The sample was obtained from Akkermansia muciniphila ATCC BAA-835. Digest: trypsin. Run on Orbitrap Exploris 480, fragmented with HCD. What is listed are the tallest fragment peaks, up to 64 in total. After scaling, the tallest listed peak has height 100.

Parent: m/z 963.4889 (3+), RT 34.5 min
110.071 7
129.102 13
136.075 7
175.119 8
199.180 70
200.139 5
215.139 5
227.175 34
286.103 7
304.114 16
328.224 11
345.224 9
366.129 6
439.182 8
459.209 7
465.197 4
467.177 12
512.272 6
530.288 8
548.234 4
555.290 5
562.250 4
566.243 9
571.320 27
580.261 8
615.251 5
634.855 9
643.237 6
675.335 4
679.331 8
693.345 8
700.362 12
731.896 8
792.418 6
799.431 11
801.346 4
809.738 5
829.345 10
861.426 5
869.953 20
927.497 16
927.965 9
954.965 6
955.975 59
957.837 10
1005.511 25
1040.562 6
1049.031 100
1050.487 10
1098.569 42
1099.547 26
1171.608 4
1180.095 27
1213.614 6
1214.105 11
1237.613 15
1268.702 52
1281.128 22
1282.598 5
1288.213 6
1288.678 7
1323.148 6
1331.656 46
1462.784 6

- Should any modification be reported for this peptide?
  Modifications to report: none.

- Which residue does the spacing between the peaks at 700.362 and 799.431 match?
  The gap comes to 99.069. The residue that fits is valine (V), residue mass 99.068.

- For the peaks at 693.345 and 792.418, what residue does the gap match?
  The gap comes to 99.073. The residue that fits is valine (V), residue mass 99.068.

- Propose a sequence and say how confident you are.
  1. LITSDYVSVGDFEGHPMLKVEPEGLR, probability 99%

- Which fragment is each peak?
  175.12 y1; 345.22 y3; 571.32 y5; 700.36 y6; 799.43 y7; 1268.70 y11; 634.86 y11++; 1462.78 y13; 731.90 y13++; 869.95 y15++; 955.98 y17++; 1005.51 y18++; 1049.03 y19++; 1098.57 y20++; 1180.10 y21++; 1237.61 y22++; 1281.13 y23++; 1331.66 y24++; 227.18 b2; 328.22 b3; 530.29 b5; 693.35 b6; 792.42 b7; 512.27 b5-H2O; 675.34 b6-H2O; 861.43 b8-H2O; 199.18 a2; 215.14 internal-IT; 286.10 internal-TSD-H2O; 304.11 internal-TSD; 366.13 internal-SDY; 465.20 internal-SDYV; 467.18 internal-TSDY; 110.07 Imm-H; 136.08 Imm-Y

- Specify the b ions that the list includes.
  b2, b3, b5, b6 and b7.

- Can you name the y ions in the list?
  y1, y3, y5, y6, y7, y11, y13, y15, y17, y18, y19, y20, y21, y22, y23 and y24.

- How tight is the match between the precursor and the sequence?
  The expected m/z is 963.4881, making the error +0.8 ppm.

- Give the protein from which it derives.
  Fumarate hydratase class I (Amuc_2144, B2UPS4), residues 23 to 48.